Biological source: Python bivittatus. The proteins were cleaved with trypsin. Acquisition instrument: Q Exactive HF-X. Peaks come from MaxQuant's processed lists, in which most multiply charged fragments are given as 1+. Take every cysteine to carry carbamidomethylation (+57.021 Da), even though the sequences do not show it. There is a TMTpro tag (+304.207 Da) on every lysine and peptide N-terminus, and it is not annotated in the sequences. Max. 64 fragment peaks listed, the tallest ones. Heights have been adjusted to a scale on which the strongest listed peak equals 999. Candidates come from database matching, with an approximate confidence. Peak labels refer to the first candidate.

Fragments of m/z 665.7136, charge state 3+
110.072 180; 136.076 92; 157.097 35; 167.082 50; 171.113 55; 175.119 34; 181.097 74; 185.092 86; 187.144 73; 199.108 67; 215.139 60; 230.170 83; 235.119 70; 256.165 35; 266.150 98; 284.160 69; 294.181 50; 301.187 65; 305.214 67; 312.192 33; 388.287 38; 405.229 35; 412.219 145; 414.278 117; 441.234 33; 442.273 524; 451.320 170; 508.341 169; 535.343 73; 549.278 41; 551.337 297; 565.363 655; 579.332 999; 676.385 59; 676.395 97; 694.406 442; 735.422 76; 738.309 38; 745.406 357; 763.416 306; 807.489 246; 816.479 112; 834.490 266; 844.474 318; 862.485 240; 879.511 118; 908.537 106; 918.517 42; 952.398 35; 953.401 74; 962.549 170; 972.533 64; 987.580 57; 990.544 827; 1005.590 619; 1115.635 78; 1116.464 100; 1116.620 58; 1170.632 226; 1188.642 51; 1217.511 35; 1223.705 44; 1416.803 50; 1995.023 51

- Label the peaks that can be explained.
  H immonium 110.072
internal PS-CO 157.097
internal PS-H2O 167.082
internal PT-CO 171.113
internal PT-H2O 181.097
internal PS 185.092
internal TL-CO 187.144
internal PT 199.108
internal TL 215.139
internal HP 235.119
internal PSV-H2O 266.150
internal PSV 284.160
internal PTL-H2O 294.181
whole tag 305.214
internal PTL 312.192
internal PSVQ 412.219
a1 414.278
internal PTLE 441.234
b1 442.273
y1 451.320
y2 508.341
a2 551.337
y3 565.363
b2 579.332
b3 676.385
y4-H2O 676.395
y4 694.406
a4 735.422
b4-H2O 745.406
b4 763.416
y5 807.489
a5 834.490
b5-H2O 844.474
b5 862.485
y6 908.537
a6 962.549
b6-H2O 972.533
y7-H2O 987.580
b6 990.544
y7 1005.590
y8-H2O 1115.635
y8-NH3 1116.620
b8-H2O 1170.632
b8 1188.642
y11 1416.803

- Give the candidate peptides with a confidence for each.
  {"HHPSVQPTLEGGK": "confident, 99%"}

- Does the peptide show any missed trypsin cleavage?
  No missed cleavages.

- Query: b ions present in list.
  b1, b2, b3, b4, b5, b6 and b8.

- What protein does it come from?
  Electron transfer flavoprotein-ubiquinone oxidoreductase (ETFDH, A0A9F2R5J8), residues 347 to 359.